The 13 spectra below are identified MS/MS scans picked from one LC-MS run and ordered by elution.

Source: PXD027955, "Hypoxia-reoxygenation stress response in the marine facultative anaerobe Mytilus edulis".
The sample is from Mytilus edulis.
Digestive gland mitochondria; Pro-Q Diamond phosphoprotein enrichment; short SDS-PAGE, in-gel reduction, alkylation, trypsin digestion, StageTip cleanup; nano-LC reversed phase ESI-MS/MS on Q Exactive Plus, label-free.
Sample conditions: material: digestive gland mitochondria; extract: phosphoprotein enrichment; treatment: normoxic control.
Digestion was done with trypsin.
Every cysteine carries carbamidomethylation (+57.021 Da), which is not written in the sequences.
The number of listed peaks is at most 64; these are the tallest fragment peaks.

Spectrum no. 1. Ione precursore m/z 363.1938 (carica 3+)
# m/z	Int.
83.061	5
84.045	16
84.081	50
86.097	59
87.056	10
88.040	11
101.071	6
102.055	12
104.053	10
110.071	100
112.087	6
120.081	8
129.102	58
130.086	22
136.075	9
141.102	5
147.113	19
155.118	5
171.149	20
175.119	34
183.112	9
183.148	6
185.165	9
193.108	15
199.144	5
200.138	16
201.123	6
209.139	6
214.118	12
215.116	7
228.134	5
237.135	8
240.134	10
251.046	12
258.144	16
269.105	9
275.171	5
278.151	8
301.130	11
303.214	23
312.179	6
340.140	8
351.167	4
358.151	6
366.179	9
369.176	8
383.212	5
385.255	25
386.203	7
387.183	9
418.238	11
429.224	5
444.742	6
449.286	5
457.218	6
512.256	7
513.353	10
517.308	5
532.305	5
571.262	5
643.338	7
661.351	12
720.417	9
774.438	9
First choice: HYGVNVDKR, 99%
Calculated monoisotopic mass: 1086.5570 Da
Bonds covered: 7 of 8
From protein: RGS (MEDL_56606, A0A8S3UP91)
Fragment ions: 175.119 (y1), 303.214 (y2), 418.238 (y3), 517.308 (y4), 301.130 (b2), 358.151 (b3), 457.218 (b4), 571.262 (b5), 340.140 (b3-H2O), 429.224 (a4), 84.081 (Imm-K-NH3), 87.056 (Imm-N), 88.040 (Imm-D), 110.071 (Imm-H), 112.087 (Imm-R-NH3), 136.075 (Imm-Y)

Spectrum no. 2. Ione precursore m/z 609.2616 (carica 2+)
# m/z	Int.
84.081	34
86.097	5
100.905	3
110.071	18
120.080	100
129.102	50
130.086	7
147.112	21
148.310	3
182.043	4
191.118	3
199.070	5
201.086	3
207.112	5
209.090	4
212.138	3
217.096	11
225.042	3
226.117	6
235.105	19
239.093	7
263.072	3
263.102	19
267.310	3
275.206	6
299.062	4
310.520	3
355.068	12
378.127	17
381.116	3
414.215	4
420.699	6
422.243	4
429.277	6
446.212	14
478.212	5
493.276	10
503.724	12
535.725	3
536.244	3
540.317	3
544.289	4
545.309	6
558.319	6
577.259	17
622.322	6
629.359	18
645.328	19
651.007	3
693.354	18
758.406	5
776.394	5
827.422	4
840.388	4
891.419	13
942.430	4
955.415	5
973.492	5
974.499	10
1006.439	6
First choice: FDDM(ox)AEAM(ox)KK, 99%
Calculated monoisotopic mass: 1216.5104 Da
Bonds covered: 9 of 9
From protein: YWHAB_Q_Z (MEDL_42393, A0A8S3TGS3)
Fragment ions: 147.112 (y1), 275.206 (y2), 422.243 (y3), 493.276 (y4), 622.322 (y5), 693.354 (y6), 840.388 (y7), 420.699 (y7++), 955.415 (y8), 478.212 (y8++), 535.725 (y9++), 263.102 (b2), 378.127 (b3), 129.102 (y1-H2O), 130.086 (y1-NH3), 429.277 (y4-CH4SO), 558.319 (y5-CH4SO), 629.359 (y6-CH4SO), 776.394 (y7-CH4SO), 891.419 (y8-CH4SO), 446.212 (y8-CH4SO++), 1006.439 (y9-CH4SO), 503.724 (y9-CH4SO++), 235.105 (a2), 577.259 (precursor-CH4SO++), 201.086 (internal AE), 84.081 (Imm-K-NH3), 120.080 (Imm-F)

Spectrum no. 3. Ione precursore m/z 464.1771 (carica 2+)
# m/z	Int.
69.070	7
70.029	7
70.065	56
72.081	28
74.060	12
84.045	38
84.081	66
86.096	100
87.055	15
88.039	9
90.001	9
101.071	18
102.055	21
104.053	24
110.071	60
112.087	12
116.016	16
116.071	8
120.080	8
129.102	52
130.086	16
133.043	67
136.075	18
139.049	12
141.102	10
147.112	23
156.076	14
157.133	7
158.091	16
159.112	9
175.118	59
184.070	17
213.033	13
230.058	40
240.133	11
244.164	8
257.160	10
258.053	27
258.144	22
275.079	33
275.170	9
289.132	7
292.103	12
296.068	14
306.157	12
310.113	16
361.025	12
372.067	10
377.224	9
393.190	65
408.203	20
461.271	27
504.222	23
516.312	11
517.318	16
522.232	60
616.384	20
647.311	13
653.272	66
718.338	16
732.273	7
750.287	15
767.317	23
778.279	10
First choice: CNMESMR, 99%
Calculated monoisotopic mass: 926.3408 Da
Bonds covered: 6 of 6
From protein: Ig-like domain-containing protein (MEDL_46738, A0A8S3TW36)
Fragment ions: 175.118 (y1), 306.157 (y2), 393.190 (y3), 522.232 (y4), 653.272 (y5), 767.317 (y6), 275.079 (b2), 158.091 (y1-NH3), 289.132 (y2-NH3), 504.222 (y4-H2O), 750.287 (y6-NH3), 258.053 (b2-NH3), 133.043 (a1), 84.045 (Imm-E-H2O), 87.055 (Imm-N), 102.055 (Imm-E), 104.053 (Imm-M), 112.087 (Imm-R-NH3)

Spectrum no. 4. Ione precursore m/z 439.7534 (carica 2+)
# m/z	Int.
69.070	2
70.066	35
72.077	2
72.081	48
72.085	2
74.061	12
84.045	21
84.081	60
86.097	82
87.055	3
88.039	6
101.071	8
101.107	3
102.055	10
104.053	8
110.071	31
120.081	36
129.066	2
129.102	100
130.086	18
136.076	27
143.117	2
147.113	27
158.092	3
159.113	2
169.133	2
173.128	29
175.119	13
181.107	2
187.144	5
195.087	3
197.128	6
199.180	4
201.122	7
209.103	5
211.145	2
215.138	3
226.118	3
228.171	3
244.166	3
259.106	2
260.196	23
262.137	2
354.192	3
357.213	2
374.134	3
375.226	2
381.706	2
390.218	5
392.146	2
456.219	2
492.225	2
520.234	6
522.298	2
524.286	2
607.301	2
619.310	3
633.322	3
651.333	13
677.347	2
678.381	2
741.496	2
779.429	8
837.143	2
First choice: VKEFDLK, 99%
Calculated monoisotopic mass: 877.4909 Da
Bonds covered: 6 of 6
Fragment ions: 147.113 (y1), 260.196 (y2), 375.226 (y3), 522.298 (y4), 651.333 (y5), 779.429 (y6), 390.218 (y6++), 228.171 (b2), 357.213 (b3), 619.310 (b5), 129.102 (y1-H2O), 130.086 (y1-NH3), 633.322 (y5-H2O), 381.706 (y6-NH3++), 211.145 (b2-NH3), 374.134 (internal EFD-H2O), 392.146 (internal EFD), 72.081 (Imm-V), 84.045 (Imm-E-H2O), 84.081 (Imm-K-NH3), 86.097 (Imm-L/I), 88.039 (Imm-D), 101.107 (Imm-K), 102.055 (Imm-E), 120.081 (Imm-F)

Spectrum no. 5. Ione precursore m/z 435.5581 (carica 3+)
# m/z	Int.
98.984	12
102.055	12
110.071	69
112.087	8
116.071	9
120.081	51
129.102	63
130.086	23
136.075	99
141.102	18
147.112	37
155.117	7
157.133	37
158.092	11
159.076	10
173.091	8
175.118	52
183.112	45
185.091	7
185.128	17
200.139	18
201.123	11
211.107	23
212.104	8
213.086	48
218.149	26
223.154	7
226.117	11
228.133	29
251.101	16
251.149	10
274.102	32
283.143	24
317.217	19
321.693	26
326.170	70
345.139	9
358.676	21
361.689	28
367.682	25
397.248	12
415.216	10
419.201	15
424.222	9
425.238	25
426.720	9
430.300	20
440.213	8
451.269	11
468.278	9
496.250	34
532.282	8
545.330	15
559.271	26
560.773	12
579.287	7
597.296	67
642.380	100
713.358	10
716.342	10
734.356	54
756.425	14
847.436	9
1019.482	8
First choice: LATGDIHTSYAR, 99%
Calculated monoisotopic mass: 1303.6521 Da
Bonds covered: 7 of 11
From protein: Disco-interacting protein 2 homolog B,Disco-interacting protein 2 homolog C,Disco-interacting protein 2 homolog A,Disco-interacting protein 2,Disco-interacting protein 2 homolog B-A (MEDL_26089, A0A8S3RZ38)
Fragment ions: 175.118 (y1), 496.250 (y4), 597.296 (y5), 734.356 (y6), 367.682 (y6++), 847.436 (y7), 424.222 (y7++), 1019.482 (y9), 560.773 (y10++), 185.128 (b2), 158.092 (y1-NH3), 579.287 (y5-H2O), 716.342 (y6-H2O), 358.676 (y6-H2O++), 415.216 (y7-H2O++), 440.213 (b5-H2O), 157.133 (a2), 274.102 (internal TGD), 345.139 (internal ATGD), 110.071 (Imm-H), 112.087 (Imm-R-NH3), 136.075 (Imm-Y)

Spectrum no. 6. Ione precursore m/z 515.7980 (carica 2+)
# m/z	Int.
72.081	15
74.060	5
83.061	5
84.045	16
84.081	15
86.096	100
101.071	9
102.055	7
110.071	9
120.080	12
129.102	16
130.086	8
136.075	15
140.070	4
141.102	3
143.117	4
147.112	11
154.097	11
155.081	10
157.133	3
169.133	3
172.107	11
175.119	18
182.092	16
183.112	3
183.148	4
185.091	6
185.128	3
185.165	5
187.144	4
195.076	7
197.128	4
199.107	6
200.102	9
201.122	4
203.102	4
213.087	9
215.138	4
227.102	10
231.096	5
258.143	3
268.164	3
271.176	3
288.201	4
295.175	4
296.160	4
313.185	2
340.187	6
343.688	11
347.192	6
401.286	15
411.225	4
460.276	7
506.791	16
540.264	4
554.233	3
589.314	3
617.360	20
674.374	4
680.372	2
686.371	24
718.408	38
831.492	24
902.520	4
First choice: QAITTDIIR, 99%
Calculated monoisotopic mass: 1029.5819 Da
Bonds covered: 7 of 8
From protein: Protein odr-4 homolog (MEDL_40987, A0A8S3TBL0)
Fragment ions: 175.119 (y1), 288.201 (y2), 401.286 (y3), 617.360 (y5), 718.408 (y6), 831.492 (y7), 902.520 (y8), 200.102 (b2), 313.185 (b3), 271.176 (y2-NH3), 182.092 (b2-H2O), 295.175 (b3-H2O), 296.160 (b3-NH3), 101.071 (a1), 172.107 (a2), 506.791 (precursor-H2O++), 157.133 (internal AI-CO), 185.091 (internal TT-H2O), 185.128 (internal AI), 187.144 (internal IT-CO), 197.128 (internal IT-H2O), 203.102 (internal TT), 215.138 (internal IT), 74.060 (Imm-T), 84.045 (Imm-Q-NH3), 86.096 (Imm-L/I)

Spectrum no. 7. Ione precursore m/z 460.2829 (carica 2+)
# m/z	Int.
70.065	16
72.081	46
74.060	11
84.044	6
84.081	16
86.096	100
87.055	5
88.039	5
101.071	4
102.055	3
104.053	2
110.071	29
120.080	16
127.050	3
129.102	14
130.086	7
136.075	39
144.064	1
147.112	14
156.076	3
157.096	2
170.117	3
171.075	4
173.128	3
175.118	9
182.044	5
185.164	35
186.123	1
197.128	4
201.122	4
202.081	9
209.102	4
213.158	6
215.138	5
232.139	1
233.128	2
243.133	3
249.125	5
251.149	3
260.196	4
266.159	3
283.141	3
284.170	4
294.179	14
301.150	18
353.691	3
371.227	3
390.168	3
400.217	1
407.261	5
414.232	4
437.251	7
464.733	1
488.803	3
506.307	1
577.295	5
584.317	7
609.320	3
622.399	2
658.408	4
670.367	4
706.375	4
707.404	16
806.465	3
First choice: LVSNVIFK, 99%
Calculated monoisotopic mass: 918.5539 Da
Bonds covered: 6 of 7
From protein: Uncharacterized protein (MEDL_39259, A0A8S3T2V2)
Fragment ions: 147.112 (y1), 294.179 (y2), 407.261 (y3), 707.404 (y6), 806.465 (y7), 213.158 (b2), 414.232 (b4), 129.102 (y1-H2O), 130.086 (y1-NH3), 185.164 (a2), 202.081 (internal SN), 283.141 (internal VSN-H2O), 301.150 (internal VSN), 400.217 (internal VSNV), 72.081 (Imm-V), 84.081 (Imm-K-NH3), 86.096 (Imm-L/I), 87.055 (Imm-N), 120.080 (Imm-F)

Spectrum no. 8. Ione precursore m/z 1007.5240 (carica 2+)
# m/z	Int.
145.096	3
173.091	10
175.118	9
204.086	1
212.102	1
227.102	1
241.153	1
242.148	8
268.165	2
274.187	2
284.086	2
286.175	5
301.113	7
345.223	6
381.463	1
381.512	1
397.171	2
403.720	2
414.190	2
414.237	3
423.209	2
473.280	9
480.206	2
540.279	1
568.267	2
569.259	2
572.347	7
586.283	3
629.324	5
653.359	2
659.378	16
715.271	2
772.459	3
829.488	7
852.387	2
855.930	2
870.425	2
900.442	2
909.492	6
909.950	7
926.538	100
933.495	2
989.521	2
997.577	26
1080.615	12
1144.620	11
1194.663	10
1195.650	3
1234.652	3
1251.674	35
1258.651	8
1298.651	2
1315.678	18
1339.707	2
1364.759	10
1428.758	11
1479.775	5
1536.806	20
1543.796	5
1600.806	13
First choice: TALQGDLGNM(ox)APGLSVQAVR, 99%
Calculated monoisotopic mass: 2013.0313 Da
Bonds covered: 18 of 19
Fragment ions: 175.118 (y1), 274.187 (y2), 345.223 (y3), 473.280 (y4), 572.347 (y5), 659.378 (y6), 772.459 (y7), 829.488 (y8), 926.538 (y9), 997.577 (y10), 1144.620 (y11), 1258.651 (y12), 1315.678 (y13), 1428.758 (y14), 1543.796 (y15), 1600.806 (y16), 173.091 (b2), 286.175 (b3), 414.237 (b4), 586.283 (b6), 870.425 (b9), 1080.615 (y11-CH4SO), 1194.663 (y12-CH4SO), 1251.674 (y13-CH4SO), 1298.651 (y13-NH3), 1364.759 (y14-CH4SO), 1536.806 (y16-CH4SO), 855.930 (y17-H2O++), 268.165 (b3-H2O), 568.267 (b6-H2O), 569.259 (b6-NH3), 145.096 (a2), 242.148 (internal LQ), 301.113 (internal QGD)

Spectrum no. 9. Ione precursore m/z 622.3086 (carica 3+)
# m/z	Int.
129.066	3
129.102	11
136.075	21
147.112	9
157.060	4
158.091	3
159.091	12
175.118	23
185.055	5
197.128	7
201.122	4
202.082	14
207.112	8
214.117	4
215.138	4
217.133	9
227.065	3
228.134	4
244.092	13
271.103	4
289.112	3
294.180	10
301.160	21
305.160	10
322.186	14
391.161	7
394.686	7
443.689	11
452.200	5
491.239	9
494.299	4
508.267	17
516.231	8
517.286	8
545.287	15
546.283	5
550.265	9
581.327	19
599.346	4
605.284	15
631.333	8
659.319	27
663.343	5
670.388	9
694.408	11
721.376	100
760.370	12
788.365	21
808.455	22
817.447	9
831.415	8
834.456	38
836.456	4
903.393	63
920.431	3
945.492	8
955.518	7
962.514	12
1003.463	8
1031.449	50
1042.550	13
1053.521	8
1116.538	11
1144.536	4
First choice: SGRPFNEDQIVNWFR, 99%
Calculated monoisotopic mass: 1863.9016 Da
Bonds covered: 9 of 14
Fragment ions: 175.118 (y1), 322.186 (y2), 508.267 (y3), 721.376 (y5), 834.456 (y6), 962.514 (y7), 301.160 (b3), 659.319 (b6), 788.365 (b7), 394.686 (b7++), 903.393 (b8), 452.200 (b8++), 1031.449 (b9), 516.231 (b9++), 1144.536 (b10), 158.091 (y1-NH3), 305.160 (y2-NH3), 491.239 (y3-NH3), 605.284 (y4-NH3), 945.492 (y7-NH3), 443.689 (b8-NH3++), 631.333 (a6), 760.370 (a7), 1116.538 (a10), 214.117 (internal VN), 244.092 (internal NE), 391.161 (internal FNE), 159.091 (Imm-W)

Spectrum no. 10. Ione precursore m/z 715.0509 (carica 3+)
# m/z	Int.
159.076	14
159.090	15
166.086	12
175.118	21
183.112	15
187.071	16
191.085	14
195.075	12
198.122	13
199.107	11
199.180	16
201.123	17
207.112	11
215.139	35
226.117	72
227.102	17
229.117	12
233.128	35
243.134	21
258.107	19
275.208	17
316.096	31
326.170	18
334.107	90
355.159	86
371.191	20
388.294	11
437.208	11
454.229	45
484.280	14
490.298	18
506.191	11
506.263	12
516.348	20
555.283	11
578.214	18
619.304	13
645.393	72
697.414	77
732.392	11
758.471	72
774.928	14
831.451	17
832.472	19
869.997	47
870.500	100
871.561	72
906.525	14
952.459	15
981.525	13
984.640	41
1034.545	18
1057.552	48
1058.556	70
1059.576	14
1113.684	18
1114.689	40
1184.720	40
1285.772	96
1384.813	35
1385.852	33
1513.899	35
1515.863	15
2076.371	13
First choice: GEM(ox)APQEVTAELLIEQIKK, 99%
Calculated monoisotopic mass: 2142.1242 Da
Bonds covered: 15 of 18
From protein: Adk (MEDL_29459, A0A8S3S612)
Fragment ions: 275.208 (y2), 388.294 (y3), 516.348 (y4), 645.393 (y5), 758.471 (y6), 871.561 (y7), 984.640 (y8), 1113.684 (y9), 1184.720 (y10), 1285.772 (y11), 1384.813 (y12), 1513.899 (y13), 869.997 (y15++), 187.071 (b2), 334.107 (b3), 1034.545 (y18-H2O++), 316.096 (b3-H2O), 159.076 (a2), 355.159 (internal PQE), 371.191 (internal IEQ), 454.229 (internal PQEV)
Apparently also in the isolation window: VM(ox)SDEVFPYPEVLTNEQK (3+, m/z 714.34): 578.214 (b5), 619.304 (y5), 831.451 (y7), 1057.552 (y9)

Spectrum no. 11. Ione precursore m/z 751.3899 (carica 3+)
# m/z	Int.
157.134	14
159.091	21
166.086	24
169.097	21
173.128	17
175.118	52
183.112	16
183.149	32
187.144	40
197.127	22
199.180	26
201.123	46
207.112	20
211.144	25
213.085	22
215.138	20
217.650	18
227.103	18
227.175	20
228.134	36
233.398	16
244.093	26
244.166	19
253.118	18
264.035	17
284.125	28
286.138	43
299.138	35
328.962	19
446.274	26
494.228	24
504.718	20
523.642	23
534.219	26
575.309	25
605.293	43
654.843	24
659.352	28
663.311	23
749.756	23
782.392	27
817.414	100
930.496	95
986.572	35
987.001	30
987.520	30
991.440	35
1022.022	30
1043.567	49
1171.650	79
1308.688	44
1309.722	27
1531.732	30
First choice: LPADEAAYLHQIINQESALR, 90%
Calculated monoisotopic mass: 2251.1597 Da
Bonds covered: 9 of 19
From protein: C1q domain-containing protein (MEDL_64537, A0A8S3V577)
Fragment ions: 175.118 (y1), 446.274 (y4), 575.309 (y5), 817.414 (y7), 930.496 (y8), 1043.567 (y9), 1171.650 (y10), 1308.688 (y11), 654.843 (y11++), 211.144 (b2), 605.293 (b11++), 183.149 (a2), 284.125 (internal PAD)

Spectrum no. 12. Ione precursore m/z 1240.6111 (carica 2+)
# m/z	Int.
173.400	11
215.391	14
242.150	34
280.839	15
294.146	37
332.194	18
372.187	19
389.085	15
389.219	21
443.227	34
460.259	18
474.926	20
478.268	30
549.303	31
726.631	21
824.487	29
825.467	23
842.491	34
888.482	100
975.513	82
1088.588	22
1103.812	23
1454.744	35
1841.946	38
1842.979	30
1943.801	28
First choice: QLFALM(ox)GNADEGELSPELAAIM(ox)K, 90%
Calculated monoisotopic mass: 2479.1975 Da
Bonds covered: 9 of 22
From protein: Guanine nucleotide-binding protein G(i) subunit alpha (MEDL_25129, A0A8S3RSG3)
Fragment ions: 294.146 (y2), 478.268 (y4), 549.303 (y5), 888.482 (y8), 975.513 (y9), 1088.588 (y10), 242.150 (b2), 389.219 (b3), 460.259 (b4), 824.487 (y8-CH4SO), 372.187 (b3-NH3), 443.227 (b4-NH3), 332.194 (internal LFA)

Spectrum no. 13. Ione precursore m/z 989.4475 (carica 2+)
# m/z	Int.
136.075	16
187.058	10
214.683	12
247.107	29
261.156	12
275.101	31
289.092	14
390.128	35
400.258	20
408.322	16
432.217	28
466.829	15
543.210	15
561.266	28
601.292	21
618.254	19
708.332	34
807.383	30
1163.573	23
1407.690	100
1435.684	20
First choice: EYDYPFENLVFEGGGNK, 90%
Calculated monoisotopic mass: 1976.8792 Da
Bonds covered: 6 of 16
Fragment ions: 261.156 (y2), 432.217 (y5), 561.266 (y6), 708.332 (y7), 1163.573 (y11), 1407.690 (y13), 275.101 (b2-H2O), 390.128 (b3-H2O), 136.075 (Imm-Y)